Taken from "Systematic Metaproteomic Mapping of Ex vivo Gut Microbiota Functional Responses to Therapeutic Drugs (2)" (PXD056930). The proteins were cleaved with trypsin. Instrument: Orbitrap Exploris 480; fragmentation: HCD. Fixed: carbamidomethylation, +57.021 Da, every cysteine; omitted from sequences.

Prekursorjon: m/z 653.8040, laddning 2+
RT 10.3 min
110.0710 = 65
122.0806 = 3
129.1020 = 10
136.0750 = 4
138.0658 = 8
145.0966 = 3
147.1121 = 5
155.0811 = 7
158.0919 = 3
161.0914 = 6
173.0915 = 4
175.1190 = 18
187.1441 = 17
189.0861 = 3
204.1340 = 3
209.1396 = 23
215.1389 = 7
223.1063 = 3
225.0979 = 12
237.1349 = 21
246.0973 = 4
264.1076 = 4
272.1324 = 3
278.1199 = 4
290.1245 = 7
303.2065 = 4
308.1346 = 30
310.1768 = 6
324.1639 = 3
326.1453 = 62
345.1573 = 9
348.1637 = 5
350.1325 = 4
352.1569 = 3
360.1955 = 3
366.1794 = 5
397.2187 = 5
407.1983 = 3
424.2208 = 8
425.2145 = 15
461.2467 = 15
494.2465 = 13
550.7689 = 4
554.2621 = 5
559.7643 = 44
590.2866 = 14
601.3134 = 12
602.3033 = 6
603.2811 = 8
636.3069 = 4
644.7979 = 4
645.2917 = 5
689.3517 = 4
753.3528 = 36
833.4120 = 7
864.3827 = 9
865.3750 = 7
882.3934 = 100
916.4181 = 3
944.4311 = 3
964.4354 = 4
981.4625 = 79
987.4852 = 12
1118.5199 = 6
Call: TSHVEYETANR, 99%
PTMs: none; Calculated monoisotopic mass: 1305.5949 Da; Explained intensity: 78%; Backbone bonds with an ion: 9 of 10; Precursor neutral mass: 1305.593 Da; Specificity: one end was not made by the enzyme; Residues the ladder does not order: A9-N10
Matched peaks: 882.39: y7, 981.46: y8, 110.07: imm H, 326.15: b3, 559.76: y9^2+, 753.35: y6, 308.13: b3-H2O, 209.14: internal HV-CO, 237.13: internal HV, 175.12: y1, 425.21: b4, 461.25: y4, 590.29: y5, 225.10: internal SH, 864.38: y7-H2O, 603.28: y10^2+, 865.38: y7-NH3, 155.08: internal TA-H2O, 161.09: a2, 1118.52: y9, 554.26: b5, 397.22: a4, 645.29: parent-NH3^2+, 366.18: internal HVE, 348.16: internal HVE-H2O, 173.09: internal TA, 136.08: imm Y, 964.44: y8-NH3, 644.80: parent-H2O^2+, 189.09: b2, 324.16: internal SHV, 145.10: internal TA-CO, 360.20: y3, 158.09: y1-NH3, 272.13: y2-NH3